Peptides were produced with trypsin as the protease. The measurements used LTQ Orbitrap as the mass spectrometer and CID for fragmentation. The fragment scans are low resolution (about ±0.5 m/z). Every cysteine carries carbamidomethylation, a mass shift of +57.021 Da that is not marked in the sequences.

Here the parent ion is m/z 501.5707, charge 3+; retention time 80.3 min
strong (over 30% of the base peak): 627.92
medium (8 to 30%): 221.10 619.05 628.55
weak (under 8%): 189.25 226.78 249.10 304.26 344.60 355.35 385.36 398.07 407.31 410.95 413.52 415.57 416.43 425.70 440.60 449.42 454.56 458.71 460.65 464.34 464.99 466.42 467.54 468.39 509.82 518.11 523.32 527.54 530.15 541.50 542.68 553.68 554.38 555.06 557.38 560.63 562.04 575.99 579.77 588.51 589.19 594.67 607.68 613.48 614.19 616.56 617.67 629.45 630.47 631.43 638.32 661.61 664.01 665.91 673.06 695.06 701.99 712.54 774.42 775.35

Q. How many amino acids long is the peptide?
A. The peptide is 12 residues long.

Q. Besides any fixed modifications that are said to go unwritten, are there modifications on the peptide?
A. No modifications to list.

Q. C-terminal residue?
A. Arginine, R.

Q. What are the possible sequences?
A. TFFDGPEKNYER
Match confidence: very likely, 95%

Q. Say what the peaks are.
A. 627.92 = y10^2; 221.10 = a2; 619.05 = y10-H2O^2; 249.10 = b2; 554.38 = y9^2; 468.39 = y7^2